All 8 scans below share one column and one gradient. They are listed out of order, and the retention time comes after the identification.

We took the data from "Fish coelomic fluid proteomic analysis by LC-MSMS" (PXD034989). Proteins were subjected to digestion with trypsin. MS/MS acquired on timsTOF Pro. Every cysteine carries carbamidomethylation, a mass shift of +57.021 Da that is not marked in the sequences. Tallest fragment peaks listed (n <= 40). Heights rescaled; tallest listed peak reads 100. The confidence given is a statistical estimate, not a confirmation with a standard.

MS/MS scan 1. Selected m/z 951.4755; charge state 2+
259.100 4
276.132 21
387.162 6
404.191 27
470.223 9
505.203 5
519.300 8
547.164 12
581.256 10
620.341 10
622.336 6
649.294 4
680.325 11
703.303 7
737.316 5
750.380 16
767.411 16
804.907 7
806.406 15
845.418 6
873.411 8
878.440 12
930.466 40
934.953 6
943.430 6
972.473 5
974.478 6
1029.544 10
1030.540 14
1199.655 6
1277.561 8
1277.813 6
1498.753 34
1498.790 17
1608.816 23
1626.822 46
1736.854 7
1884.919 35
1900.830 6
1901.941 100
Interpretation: FQQPDSGLVYFTCIVK - 99%
Ion assignments:
259.100 4 ?
276.132 21 b2
387.162 6 b3-NH3
404.191 27 b3
470.223 9 int. PDSGL
505.203 5 ?
519.300 8 y4
547.164 12 ?
581.256 10 ?
620.341 10 y5
622.336 6 ?
649.294 4 ?
680.325 11 ?
703.303 7 b6
737.316 5 ?
750.380 16 y6-NH3
767.411 16 y6
804.907 7 y14-H2O 2+
806.406 15 ?
845.418 6 a8
873.411 8 b8
878.440 12 ?
930.466 40 y7
934.953 6 ?
943.430 6 ?
972.473 5 b9
974.478 6 ?
1029.544 10 y8
1030.540 14 ?
1199.655 6 y10
1277.561 8 ?
1277.813 6 ?
1498.753 34 y13
1498.790 17 ?
1608.816 23 y14-H2O
1626.822 46 y14
1736.854 7 y15-H2O
1884.919 35 ?
1900.830 6 ?
1901.941 100 p
RT (min): 81.9

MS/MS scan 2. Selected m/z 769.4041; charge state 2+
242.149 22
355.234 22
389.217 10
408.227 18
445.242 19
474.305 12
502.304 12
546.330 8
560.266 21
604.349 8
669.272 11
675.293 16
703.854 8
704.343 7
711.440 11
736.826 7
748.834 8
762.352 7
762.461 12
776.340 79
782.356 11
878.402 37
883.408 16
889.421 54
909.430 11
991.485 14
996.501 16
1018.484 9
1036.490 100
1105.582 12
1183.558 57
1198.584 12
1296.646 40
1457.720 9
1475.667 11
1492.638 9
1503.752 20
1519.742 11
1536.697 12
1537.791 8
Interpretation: LQLFFLTDDSNPK - 90%
Ion assignments:
242.149 22 b2
355.234 22 b3
389.217 10 int. QLF
408.227 18 int. LFF
445.242 19 y4
474.305 12 a4
502.304 12 b4
546.330 8 ?
560.266 21 y5
604.349 8 ?
669.272 11 ?
675.293 16 y6
703.854 8 y12-H2O 2+
704.343 7 y12-NH3 2+
711.440 11 ?
736.826 7 ?
748.834 8 ?
762.352 7 ?
762.461 12 b6
776.340 79 y7
782.356 11 ?
878.402 37 ?
883.408 16 ?
889.421 54 y8
909.430 11 ?
991.485 14 ?
996.501 16 ?
1018.484 9 y9-H2O
1036.490 100 y9
1105.582 12 ?
1183.558 57 y10
1198.584 12 ?
1296.646 40 y11
1457.720 9 ?
1475.667 11 ?
1492.638 9 ?
1503.752 20 ?
1519.742 11 ?
1536.697 12 ?
1537.791 8 p
RT (min): 81.6

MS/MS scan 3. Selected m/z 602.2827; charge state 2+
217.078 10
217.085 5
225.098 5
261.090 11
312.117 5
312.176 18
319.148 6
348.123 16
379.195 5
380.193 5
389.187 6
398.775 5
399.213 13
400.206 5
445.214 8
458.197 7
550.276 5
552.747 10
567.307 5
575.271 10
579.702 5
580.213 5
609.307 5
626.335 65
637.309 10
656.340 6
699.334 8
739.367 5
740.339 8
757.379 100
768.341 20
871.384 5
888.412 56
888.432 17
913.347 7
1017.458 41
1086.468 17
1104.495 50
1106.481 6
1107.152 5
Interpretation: VSEMMNLSHR - 99%
Ion assignments:
217.078 10 ?
217.085 5 ?
225.098 5 int. SH
261.090 11 int. EM
312.117 5 ?
312.176 18 y2
319.148 6 ?
348.123 16 int. SEM
379.195 5 y6 2+
380.193 5 ?
389.187 6 ?
398.775 5 ?
399.213 13 y3
400.206 5 ?
445.214 8 ?
458.197 7 ?
550.276 5 ?
552.747 10 y9 2+
567.307 5 ?
575.271 10 ?
579.702 5 ?
580.213 5 ?
609.307 5 y5-NH3
626.335 65 y5
637.309 10 ?
656.340 6 ?
699.334 8 ?
739.367 5 y6-H2O
740.339 8 y6-NH3
757.379 100 y6
768.341 20 ?
871.384 5 y7-NH3
888.412 56 y7
888.432 17 ?
913.347 7 ?
1017.458 41 y8
1086.468 17 y9-H2O
1104.495 50 y9
1106.481 6 ?
1107.152 5 ?
RT (min): 21.9

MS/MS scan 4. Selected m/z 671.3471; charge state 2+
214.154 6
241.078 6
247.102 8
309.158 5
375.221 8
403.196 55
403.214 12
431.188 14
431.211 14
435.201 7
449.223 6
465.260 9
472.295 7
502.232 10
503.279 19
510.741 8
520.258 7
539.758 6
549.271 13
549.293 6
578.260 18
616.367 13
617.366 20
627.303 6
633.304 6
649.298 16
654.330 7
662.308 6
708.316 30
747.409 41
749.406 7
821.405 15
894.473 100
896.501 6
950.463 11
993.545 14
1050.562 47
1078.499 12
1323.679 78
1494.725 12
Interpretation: QYGVFMLQEVK - 99%
Ion assignments:
214.154 6 ?
241.078 6 ?
247.102 8 ?
309.158 5 ?
375.221 8 y3
403.196 55 ?
403.214 12 ?
431.188 14 b4-NH3
431.211 14 ?
435.201 7 int. GVFM
449.223 6 ?
465.260 9 ?
472.295 7 ?
502.232 10 int. MLQE
503.279 19 y4
510.741 8 ?
520.258 7 int. FMLQ
539.758 6 ?
549.271 13 ?
549.293 6 ?
578.260 18 b5-NH3
616.367 13 y5
617.366 20 ?
627.303 6 ?
633.304 6 ?
649.298 16 ?
654.330 7 ?
662.308 6 ?
708.316 30 b6-H2O
747.409 41 y6
749.406 7 ?
821.405 15 b7-H2O
894.473 100 y7
896.501 6 ?
950.463 11 ?
993.545 14 y8
1050.562 47 y9
1078.499 12 b9-H2O
1323.679 78 ?
1494.725 12 ?
RT (min): 67.9

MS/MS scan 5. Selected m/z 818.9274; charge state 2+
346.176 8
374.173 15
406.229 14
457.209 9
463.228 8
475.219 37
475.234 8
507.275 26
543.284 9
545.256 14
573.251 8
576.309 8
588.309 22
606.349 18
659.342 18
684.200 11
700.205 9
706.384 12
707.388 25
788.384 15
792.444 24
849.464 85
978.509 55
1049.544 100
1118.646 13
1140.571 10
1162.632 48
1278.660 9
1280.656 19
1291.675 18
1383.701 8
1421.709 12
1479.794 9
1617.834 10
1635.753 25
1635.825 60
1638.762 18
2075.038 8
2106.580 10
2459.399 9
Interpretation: TLMELAEGSVVTTASK - 99%
Ion assignments:
346.176 8 b3
374.173 15 int. LME
406.229 14 y4
457.209 9 b4-H2O
463.228 8 ?
475.219 37 b4
475.234 8 ?
507.275 26 y5
543.284 9 ?
545.256 14 ?
573.251 8 ?
576.309 8 ?
588.309 22 b5
606.349 18 y6
659.342 18 b6
684.200 11 ?
700.205 9 ?
706.384 12 ?
707.388 25 ?
788.384 15 b7
792.444 24 y8
849.464 85 y9
978.509 55 y10
1049.544 100 y11
1118.646 13 ?
1140.571 10 ?
1162.632 48 y12
1278.660 9 ?
1280.656 19 ?
1291.675 18 y13
1383.701 8 ?
1421.709 12 ?
1479.794 9 ?
1617.834 10 ?
1635.753 25 ?
1635.825 60 ?
1638.762 18 ?
2075.038 8 ?
2106.580 10 ?
2459.399 9 ?
RT (min): 66.9

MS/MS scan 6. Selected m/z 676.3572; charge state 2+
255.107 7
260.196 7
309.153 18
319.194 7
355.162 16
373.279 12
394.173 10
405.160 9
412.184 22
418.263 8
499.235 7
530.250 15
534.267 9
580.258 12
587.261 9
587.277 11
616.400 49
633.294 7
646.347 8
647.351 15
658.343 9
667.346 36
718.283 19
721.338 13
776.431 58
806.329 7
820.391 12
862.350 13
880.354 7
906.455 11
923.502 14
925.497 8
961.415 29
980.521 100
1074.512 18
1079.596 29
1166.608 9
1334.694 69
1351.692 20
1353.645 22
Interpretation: QGSVGFCSGVILK - 99%
Ion assignments:
255.107 7 b3-H2O
260.196 7 y2
309.153 18 ?
319.194 7 ?
355.162 16 b4-NH3
373.279 12 y3
394.173 10 ?
405.160 9 ?
412.184 22 b5-NH3
418.263 8 ?
499.235 7 ?
530.250 15 ?
534.267 9 ?
580.258 12 ?
587.261 9 ?
587.277 11 ?
616.400 49 y6
633.294 7 ?
646.347 8 ?
647.351 15 ?
658.343 9 ?
667.346 36 p-H2O 2+
718.283 19 ?
721.338 13 ?
776.431 58 y7
806.329 7 ?
820.391 12 ?
862.350 13 b9-H2O
880.354 7 b9
906.455 11 ?
923.502 14 y8
925.497 8 ?
961.415 29 b10-H2O
980.521 100 y9
1074.512 18 ?
1079.596 29 y10
1166.608 9 ?
1334.694 69 ?
1351.692 20 p
1353.645 22 ?
RT (min): 54.2

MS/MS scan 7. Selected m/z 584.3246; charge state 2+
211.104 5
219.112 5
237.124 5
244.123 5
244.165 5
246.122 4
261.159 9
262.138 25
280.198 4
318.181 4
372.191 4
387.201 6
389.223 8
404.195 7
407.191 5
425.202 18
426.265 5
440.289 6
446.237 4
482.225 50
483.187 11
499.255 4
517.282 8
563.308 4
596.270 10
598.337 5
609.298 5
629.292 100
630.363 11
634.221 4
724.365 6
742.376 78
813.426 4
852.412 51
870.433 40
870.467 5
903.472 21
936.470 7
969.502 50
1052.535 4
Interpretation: VVVQLFGYDK - 99%
Ion assignments:
211.104 5 ?
219.112 5 ?
237.124 5 ?
244.123 5 ?
244.165 5 ?
246.122 4 ?
261.159 9 int. LF
262.138 25 y2
280.198 4 b3-H2O
318.181 4 int. LFG
372.191 4 ?
387.201 6 ?
389.223 8 ?
404.195 7 ?
407.191 5 y3-H2O
425.202 18 y3
426.265 5 b4
440.289 6 int. VVQL
446.237 4 int. QLFG
482.225 50 y4
483.187 11 int. FGYD
499.255 4 ?
517.282 8 ?
563.308 4 ?
596.270 10 ?
598.337 5 ?
609.298 5 ?
629.292 100 y5
630.363 11 ?
634.221 4 ?
724.365 6 y6-H2O
742.376 78 y6
813.426 4 ?
852.412 51 ?
870.433 40 y7
870.467 5 ?
903.472 21 ?
936.470 7 ?
969.502 50 y8
1052.535 4 ?
Looks chimeric with: TYSWLLCPK [z=2] - 244.17 -> y2 | 404.20 -> y3 | 517.28 -> y4 | 630.36 -> y5 | 903.47 -> y7
RT (min): 62.3

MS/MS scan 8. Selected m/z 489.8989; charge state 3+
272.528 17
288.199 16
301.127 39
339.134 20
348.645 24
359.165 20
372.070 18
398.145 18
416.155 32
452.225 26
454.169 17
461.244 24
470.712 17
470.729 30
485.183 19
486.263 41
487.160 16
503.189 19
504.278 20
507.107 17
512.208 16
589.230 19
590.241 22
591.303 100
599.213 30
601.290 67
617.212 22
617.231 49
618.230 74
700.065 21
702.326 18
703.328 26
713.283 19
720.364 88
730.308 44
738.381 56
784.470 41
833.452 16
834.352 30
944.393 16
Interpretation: DYHSNLFSESIR - 99%
Ion assignments:
272.528 17 ?
288.199 16 y2
301.127 39 int. YH
339.134 20 ?
348.645 24 ?
359.165 20 ?
372.070 18 ?
398.145 18 b3-H2O
416.155 32 b3
452.225 26 int. HSNL
454.169 17 ?
461.244 24 ?
470.712 17 ?
470.729 30 ?
485.183 19 b4-H2O
486.263 41 y4-H2O
487.160 16 ?
503.189 19 b4
504.278 20 y4
507.107 17 ?
512.208 16 ?
589.230 19 ?
590.241 22 ?
591.303 100 y5
599.213 30 b5-H2O
601.290 67 ?
617.212 22 ?
617.231 49 b5
618.230 74 ?
700.065 21 ?
702.326 18 ?
703.328 26 ?
713.283 19 b6-NH3
720.364 88 y6-H2O
730.308 44 b6
738.381 56 y6
784.470 41 ?
833.452 16 y7-H2O
834.352 30 ?
944.393 16 ?
RT (min): 47.7